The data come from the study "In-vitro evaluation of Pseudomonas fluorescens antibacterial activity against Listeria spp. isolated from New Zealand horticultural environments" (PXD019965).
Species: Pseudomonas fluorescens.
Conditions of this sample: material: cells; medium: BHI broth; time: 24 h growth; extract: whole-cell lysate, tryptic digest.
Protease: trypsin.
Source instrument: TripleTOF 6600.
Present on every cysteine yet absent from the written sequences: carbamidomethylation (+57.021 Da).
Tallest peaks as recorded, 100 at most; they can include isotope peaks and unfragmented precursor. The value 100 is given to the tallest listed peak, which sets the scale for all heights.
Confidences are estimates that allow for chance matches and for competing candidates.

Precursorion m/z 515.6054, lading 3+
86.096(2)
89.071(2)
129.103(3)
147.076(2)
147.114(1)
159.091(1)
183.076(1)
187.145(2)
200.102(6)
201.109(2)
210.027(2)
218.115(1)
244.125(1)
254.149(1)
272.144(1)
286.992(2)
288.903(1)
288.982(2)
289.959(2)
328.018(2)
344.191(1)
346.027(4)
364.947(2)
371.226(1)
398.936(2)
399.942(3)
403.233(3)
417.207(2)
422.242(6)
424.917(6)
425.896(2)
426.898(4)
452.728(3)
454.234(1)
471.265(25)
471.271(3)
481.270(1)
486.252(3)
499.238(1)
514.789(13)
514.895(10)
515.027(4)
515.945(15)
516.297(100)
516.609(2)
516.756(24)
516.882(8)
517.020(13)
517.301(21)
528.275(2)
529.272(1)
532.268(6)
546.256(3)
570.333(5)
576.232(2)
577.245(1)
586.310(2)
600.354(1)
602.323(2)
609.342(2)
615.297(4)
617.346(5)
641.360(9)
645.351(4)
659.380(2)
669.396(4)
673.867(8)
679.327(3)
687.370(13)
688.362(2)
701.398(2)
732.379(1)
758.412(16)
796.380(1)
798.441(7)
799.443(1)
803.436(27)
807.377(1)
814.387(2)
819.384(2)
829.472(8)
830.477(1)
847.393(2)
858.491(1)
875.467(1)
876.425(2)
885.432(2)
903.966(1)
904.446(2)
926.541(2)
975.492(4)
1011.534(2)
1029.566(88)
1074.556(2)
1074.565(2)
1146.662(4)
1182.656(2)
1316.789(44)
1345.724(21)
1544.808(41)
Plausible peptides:
1. AQYGAQKEVVPQAR | 0.90
Formula: C67H109N21O21 | Error: -10.6 ppm | Residues the ladder does not order: A1-Q2, G4-Q6, Q12-R14
Peak assignments: 183.076 b2-17; 200.102 b2; 454.234 y4-17; 471.265 y4; 529.272 b10-17^2; 570.333 y5; 586.310 b11^2; 669.396 y6; 798.441 y7; 799.443 y7 13C; 876.425 b8; 926.541 y8; 975.492 b9; 1074.556 b10; 1182.656 y11; 1345.724 y12; 1544.808 precursor